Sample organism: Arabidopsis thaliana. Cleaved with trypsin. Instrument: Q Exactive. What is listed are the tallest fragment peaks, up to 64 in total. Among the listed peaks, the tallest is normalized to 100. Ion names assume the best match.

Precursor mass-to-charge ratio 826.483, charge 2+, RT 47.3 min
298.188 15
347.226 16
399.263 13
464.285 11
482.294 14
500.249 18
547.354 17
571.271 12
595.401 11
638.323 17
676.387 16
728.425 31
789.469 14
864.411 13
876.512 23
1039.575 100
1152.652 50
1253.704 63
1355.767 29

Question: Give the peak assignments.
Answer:
ion	m/z
y3	347.226
y5	547.354
y6	676.387
y7	789.469
y8	876.512
y9	1039.575
y10	1152.652
y11	1253.704
b4	399.263
b5-18	482.294

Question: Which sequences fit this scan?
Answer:
1. LALTTLYSLESIISK: 99%

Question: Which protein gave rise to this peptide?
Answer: Histidine biosynthesis bifunctional protein hisIE, chloroplastic (HISN2, O82768), residues 171 to 185 (other genes whose proteins hold it: 4).

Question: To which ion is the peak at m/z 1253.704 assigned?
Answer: m/z 1253.704 is due to y11, that is, the last 11 residues (TLYSLESIISK), charge 1+.